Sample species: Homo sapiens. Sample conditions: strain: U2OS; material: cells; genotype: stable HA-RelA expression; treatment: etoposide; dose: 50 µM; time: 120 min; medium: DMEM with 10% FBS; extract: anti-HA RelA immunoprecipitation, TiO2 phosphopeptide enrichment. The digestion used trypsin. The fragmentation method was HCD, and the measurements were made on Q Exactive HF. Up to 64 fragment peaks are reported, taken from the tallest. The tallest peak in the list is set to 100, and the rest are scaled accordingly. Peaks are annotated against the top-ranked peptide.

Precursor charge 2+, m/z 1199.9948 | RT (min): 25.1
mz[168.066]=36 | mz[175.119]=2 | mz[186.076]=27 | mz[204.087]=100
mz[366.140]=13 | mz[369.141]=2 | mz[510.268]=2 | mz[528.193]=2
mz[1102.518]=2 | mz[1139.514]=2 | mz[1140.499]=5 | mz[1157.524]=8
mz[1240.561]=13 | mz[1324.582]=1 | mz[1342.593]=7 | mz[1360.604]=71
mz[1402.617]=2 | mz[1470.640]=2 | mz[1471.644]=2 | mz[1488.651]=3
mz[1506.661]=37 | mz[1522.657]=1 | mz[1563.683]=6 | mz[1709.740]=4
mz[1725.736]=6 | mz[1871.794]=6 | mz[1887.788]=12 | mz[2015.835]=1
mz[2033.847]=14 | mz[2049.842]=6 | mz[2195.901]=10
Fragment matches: nothing assigned
Rank 1: unknown